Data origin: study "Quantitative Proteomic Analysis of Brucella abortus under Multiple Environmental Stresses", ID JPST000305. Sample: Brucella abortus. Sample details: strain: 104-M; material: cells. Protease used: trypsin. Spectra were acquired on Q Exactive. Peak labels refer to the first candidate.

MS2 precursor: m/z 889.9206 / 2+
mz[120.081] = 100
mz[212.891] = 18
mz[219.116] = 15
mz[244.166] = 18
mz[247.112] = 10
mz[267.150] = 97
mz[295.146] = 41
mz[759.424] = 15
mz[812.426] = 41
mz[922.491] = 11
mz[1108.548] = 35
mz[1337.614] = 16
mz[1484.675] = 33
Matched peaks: y2 = 244.17, y7 = 759.42, y8 = 922.49, y10 = 1108.55, y12 = 1337.61, y13 = 1484.68, b2 = 295.15, a2 = 267.15, imm F = 120.08
Hits:
- FFFDNGEYTTLEAPK | 90%
Modifications: none; Elemental formula: C84H115N17O26; Theoretical neutral mass: 1777.8199 Da; Error: +3.8 ppm; Explained intensity: 81%; Cleavages seen: 6 of 14; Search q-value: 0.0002; From protein: Acetyl-coenzyme A carboxylase carboxyl transferase subunit beta (accD, Q57AF3); Residues: 65-79; Measured neutral mass: 1777.827 Da; Residues whose order the peaks leave open: D4-N5, G6-E7, T9-A13, P14-K15